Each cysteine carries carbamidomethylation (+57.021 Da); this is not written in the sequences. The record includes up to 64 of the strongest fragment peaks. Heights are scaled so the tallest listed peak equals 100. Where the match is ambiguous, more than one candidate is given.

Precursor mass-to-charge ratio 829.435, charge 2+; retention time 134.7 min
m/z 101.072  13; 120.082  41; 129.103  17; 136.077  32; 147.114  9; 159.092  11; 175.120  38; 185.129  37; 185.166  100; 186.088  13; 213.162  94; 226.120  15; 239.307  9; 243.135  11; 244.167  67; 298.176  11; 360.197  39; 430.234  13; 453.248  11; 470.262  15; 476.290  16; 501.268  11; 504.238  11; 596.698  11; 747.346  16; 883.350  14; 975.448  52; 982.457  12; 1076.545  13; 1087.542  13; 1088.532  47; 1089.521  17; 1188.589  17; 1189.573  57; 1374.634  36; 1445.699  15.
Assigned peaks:
ion	m/z
a2	185.166
b2	213.162
y2	244.167
y11	1189.573
y9	975.448
y10	1088.532
internal LA	185.129
y1-H2O	129.103
y7	747.346
y14	1445.699
imm Q	101.072
internal GQ	186.088
y4	430.234
y5	501.268
y1	147.114
Top candidate: VLAGQTLDIN[Deamidated]MAGEPK (almost certain)
Modifications: deamidation on N10; Chemical formula: C71H120N18O25S; Theoretical neutral mass: 1656.8393 Da; Matched intensity: 59%; Protein: RNA-binding protein Raly (RALY, Q9UKM9); Taxon: Homo sapiens; Precursor neutral mass: 1656.855 Da; Order not shown by the fragments: V1-L2, A3-Q5, D8-I9, N10-M11, G13-E14

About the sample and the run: The sample was prepared from Homo sapiens. Sample details: method: Q Exactive, LC-MS/MS. Proteins were proteolysed with trypsin. Tandem mass spectra were obtained by HCD.